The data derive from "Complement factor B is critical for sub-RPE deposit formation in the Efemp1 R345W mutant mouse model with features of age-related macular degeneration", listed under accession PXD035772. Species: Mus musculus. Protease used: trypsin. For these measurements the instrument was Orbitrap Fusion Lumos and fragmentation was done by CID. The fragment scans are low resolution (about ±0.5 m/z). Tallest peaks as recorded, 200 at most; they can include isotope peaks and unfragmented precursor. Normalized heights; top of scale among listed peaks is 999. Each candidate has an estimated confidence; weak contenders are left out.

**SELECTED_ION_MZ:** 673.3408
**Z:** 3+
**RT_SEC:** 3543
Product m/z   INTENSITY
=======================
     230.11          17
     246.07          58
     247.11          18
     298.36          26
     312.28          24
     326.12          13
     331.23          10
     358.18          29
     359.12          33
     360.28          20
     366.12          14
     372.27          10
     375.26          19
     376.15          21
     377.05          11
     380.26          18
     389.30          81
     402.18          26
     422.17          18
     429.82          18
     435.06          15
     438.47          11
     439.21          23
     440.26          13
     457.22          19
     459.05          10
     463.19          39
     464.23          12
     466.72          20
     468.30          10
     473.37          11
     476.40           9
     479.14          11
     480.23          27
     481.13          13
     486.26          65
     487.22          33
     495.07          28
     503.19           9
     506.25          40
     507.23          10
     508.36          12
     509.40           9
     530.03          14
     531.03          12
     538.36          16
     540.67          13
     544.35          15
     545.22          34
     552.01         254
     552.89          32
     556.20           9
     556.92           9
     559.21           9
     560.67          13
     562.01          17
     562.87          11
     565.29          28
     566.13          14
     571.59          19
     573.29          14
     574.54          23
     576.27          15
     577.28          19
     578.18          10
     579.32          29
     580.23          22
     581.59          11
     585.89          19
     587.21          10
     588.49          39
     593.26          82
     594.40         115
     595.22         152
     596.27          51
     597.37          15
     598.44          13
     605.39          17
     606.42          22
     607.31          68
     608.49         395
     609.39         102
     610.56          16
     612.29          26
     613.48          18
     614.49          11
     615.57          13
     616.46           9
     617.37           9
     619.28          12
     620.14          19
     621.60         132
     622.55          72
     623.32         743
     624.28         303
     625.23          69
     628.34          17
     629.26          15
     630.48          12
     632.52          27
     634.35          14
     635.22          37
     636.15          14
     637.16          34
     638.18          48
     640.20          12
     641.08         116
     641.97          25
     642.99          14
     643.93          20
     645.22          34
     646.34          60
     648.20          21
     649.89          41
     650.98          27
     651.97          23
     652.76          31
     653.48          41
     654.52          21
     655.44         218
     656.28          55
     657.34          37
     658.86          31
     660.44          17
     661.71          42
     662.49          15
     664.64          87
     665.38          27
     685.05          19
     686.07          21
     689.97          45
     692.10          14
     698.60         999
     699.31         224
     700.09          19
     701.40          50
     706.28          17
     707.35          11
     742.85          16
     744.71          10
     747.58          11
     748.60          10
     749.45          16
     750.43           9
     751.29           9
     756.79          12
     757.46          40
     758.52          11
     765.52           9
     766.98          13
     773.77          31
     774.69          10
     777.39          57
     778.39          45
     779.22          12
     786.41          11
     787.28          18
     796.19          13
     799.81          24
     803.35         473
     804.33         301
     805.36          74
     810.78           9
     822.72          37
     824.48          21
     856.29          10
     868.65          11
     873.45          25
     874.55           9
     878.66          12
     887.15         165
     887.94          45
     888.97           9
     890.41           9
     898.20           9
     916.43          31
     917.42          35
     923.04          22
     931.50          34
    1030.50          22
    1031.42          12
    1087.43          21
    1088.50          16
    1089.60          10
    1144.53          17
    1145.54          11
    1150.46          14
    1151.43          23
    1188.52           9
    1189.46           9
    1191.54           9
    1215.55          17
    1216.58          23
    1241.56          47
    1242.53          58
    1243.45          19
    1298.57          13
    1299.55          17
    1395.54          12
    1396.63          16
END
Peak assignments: y2 (246.07), b5++ (389.30), b2 (486.26), y4 (506.25), y4 isotope (507.23), b9++ (552.01), a3 (595.22), b10++ (608.49), y12++ (621.60), b3 (623.32), b3 isotope (624.28), y5 (635.22), y5 isotope (636.15), y13-H2O++ (641.08), y13++ (649.89), y14++ (698.60), b5 (777.39), y7 (803.35), y7 isotope (804.33), b15++ (887.15), y8 (916.43), b7 (931.50), y9 (1030.50), y9 isotope (1031.42), y10 (1087.43), y10 isotope (1088.50), y12 (1241.56)
Putative peptide: [TMT6plex]-QQHPGPGGNIPAEMEAR - 99%
Modifications: a TMT 6/10/11-plex tag on the N-terminus
Elemental formula: C82[13C]4H137N26[15N]O27S
Calculated mass: 2017.0002 Da
Intensity explained: 52%
Bond coverage: 11 of 16
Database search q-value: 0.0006
Source protein: AHNAK nucleoprotein 2 (Ahnak2, A0A7N9VR94)
Location: 3058-3074
Observed mass: 2017.001 Da